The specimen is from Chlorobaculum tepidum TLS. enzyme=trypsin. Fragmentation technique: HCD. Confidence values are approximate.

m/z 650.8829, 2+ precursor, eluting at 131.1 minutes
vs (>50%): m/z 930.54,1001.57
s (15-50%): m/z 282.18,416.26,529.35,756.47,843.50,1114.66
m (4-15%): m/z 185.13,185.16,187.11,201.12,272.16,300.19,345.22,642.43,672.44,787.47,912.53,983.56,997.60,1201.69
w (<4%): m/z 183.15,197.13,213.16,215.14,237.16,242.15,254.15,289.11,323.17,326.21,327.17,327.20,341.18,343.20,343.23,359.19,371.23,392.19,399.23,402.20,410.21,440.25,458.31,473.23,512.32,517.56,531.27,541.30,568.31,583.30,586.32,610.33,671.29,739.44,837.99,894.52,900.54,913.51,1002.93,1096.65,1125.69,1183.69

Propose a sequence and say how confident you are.
VSLASSNILAGIR
P(correct): 0.99

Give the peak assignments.
930.54 is y9 | 1001.57 is y10 | 843.50 is y8 | 282.18 is b3-H2O | 529.35 is y5 | 756.47 is y7 | 1114.66 is y11 | 416.26 is y4 | 187.11 is b2 | 1201.69 is y12 | 642.43 is y6 | 345.22 is y3 | 201.12 is internal SL | 300.19 is b3 | 272.16 is internal SLA | 983.56 is y10-H2O | 185.13 is internal LA | 912.53 is y9-H2O | 343.23 is a4 | 371.23 is b4 | 913.51 is y9-NH3 | 402.20 is internal SSNI | 1183.69 is y12-H2O | 254.15 is internal SLA-H2O | 289.11 is internal SSN | 512.32 is y5-NH3 | 242.15 is internal LAG | 739.44 is y7-NH3 | 1096.65 is y11-H2O | 440.25 is b5-H2O | 359.19 is internal SLAS | 399.23 is y4-NH3

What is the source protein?
Outer surface protein, putative (CT2144, Q8KAL2), residues 177 to 189.

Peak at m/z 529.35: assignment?
m/z 529.35 = y5; the last 5 residues (LAGIR), charge 1+.